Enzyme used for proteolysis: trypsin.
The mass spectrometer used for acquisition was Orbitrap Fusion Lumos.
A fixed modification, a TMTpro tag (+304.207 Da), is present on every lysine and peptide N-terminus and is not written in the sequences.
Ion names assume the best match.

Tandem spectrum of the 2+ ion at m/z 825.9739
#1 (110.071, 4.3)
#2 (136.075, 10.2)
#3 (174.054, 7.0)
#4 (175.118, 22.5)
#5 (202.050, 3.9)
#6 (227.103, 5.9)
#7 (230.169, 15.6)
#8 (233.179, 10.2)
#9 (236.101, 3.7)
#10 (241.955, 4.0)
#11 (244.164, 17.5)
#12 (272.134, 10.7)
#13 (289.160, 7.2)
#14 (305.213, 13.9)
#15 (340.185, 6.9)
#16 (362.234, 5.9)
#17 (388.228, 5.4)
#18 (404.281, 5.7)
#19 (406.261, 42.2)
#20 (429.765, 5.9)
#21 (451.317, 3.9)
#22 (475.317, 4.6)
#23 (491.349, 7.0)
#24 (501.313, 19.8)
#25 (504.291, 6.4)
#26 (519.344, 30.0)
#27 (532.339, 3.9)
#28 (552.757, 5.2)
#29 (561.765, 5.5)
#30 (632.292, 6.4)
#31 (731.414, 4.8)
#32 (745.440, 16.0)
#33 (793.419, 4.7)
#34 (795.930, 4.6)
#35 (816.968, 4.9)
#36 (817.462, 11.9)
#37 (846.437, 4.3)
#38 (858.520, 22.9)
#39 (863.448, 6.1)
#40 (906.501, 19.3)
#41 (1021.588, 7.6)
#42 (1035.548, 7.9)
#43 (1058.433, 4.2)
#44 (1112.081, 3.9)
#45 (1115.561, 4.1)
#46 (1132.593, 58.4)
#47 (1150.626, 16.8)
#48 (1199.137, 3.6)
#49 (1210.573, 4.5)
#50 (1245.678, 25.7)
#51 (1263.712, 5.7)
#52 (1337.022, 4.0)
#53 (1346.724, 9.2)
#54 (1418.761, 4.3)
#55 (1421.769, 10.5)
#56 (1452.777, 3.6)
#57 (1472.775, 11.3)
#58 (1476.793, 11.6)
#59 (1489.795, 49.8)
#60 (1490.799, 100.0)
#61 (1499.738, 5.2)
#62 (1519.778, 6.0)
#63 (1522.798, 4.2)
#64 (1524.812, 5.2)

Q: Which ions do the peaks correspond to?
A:
ion	m/z
y1+	175.118
y2+	289.160
y3+	388.228
y4+	501.313
y6+	793.419
y7+	906.501
y8+	1035.548
y9+	1132.593
y10+	1245.678
b1+	406.261
b2+	519.344
b4+	745.440
b5+	858.520
b6+	1021.588
b7+	1150.626
b8+	1263.712
y2-NH3+	272.134
y9-NH3+	1115.561
a2+	491.349
prec-H2O++	816.968
prec-NH3++	817.462
int(PE)	227.103
int(LPE)	340.185
int(PELYE)	632.292
immonium Y	136.075
intact tag	305.213

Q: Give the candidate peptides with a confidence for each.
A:
1. TLPELYELVNR [near certain]

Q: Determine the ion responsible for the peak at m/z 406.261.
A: m/z 406.261: b1+, the first residue (T), charge 1+.

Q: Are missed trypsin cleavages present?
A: Zero.

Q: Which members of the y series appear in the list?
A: y1, y2, y3, y4, y6, y7, y8, y9 and y10.

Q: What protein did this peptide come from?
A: Plasma alpha-L-fucosidase (Fuca2, Q99KR8), residues 203 to 213.